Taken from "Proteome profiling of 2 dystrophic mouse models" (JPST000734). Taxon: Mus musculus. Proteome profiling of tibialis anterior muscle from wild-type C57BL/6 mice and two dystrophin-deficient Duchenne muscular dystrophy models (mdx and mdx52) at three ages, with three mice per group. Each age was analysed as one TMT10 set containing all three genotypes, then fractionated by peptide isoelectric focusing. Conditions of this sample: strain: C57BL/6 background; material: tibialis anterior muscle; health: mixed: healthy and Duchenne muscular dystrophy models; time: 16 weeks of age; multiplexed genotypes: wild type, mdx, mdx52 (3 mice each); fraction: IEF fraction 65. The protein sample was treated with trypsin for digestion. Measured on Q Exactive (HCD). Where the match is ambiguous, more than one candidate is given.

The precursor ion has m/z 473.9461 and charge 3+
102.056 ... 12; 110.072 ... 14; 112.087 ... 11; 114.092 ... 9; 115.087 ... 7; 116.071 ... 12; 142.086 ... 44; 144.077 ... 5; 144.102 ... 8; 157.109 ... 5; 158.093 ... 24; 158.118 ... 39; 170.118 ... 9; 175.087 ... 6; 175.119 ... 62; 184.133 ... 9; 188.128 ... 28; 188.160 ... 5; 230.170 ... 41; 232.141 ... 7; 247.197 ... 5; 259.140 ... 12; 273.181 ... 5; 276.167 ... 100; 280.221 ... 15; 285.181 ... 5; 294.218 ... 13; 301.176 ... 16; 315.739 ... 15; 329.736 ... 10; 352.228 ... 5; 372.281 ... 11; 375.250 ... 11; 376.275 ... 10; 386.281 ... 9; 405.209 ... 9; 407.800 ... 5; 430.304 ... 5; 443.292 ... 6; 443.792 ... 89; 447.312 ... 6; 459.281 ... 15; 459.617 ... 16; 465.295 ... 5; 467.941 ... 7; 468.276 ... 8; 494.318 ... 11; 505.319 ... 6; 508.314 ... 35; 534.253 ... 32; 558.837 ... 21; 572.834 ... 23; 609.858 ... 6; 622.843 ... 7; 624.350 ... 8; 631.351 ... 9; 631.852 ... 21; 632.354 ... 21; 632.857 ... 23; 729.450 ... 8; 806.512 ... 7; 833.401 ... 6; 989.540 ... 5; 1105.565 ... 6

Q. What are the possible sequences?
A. [+229.1629]-K[+229.1629]ALDEETR
Confidence: very strong, 99%
Runners-up: -

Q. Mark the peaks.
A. 102.06 = imm(E); 112.09 = imm(R-NH3); 157.11 = y1-H2O+; 158.09 = y1-NH3+; 175.12 = y1+; 230.17 = intact tag; 259.14 = y2-NH3+; 276.17 = y2+; 294.22 = b1++; 329.74 = b2++; 386.28 = b3++; 405.21 = y3+; 443.79 = b4++; 467.94 = precursor-H2O+++; 468.28 = precursor-H2O+++ isotope; 508.31 = b5++; 534.25 = y4+; 572.83 = b6++; 833.40 = y7+